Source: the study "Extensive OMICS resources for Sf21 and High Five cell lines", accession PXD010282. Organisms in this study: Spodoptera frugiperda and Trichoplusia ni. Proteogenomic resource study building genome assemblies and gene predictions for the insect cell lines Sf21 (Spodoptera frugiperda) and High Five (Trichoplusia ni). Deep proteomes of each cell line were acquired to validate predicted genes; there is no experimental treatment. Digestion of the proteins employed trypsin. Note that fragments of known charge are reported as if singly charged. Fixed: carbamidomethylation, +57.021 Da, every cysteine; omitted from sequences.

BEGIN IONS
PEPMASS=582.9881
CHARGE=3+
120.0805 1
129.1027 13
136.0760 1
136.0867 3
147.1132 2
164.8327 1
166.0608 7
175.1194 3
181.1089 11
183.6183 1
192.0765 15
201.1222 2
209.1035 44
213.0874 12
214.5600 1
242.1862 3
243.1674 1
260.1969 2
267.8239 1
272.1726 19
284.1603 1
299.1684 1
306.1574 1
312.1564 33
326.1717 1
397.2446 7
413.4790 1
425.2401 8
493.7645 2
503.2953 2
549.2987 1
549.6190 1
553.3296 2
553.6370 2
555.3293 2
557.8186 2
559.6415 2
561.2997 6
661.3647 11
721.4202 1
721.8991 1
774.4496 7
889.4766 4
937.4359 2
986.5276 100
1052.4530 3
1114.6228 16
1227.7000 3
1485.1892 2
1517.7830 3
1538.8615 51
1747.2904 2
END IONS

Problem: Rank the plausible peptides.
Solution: AHPDVLKPDLSAQSIR, 99%

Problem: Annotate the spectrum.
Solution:
175.1194,y_1
181.1089,a_2
201.1222,int LS
209.1035,b_2
213.0874,int PD
242.1862,int LK
306.1574,b_3
312.1564,int PDV
326.1717,int PDL
425.2401,int PDVL
493.7645,y_9^2
503.2953,y_4
549.2987,y_10-NH3^2
557.8186,y_10^2
661.3647,y_6
774.4496,y_7
889.4766,y_8
986.5276,y_9
1114.6228,y_10
1227.7000,y_11
1538.8615,y_14

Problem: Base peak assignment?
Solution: Peak at m/z 986.5276, assigned y_9: the last 9 residues (PDLSAQSIR), charge 1+.

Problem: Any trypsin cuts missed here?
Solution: None.

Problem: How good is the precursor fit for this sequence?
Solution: Since the calculated m/z is 582.9881, the error works out to 0.0 ppm.

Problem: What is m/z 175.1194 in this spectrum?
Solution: It is y_1 at m/z 175.1194: the last residue (R), charge 1+.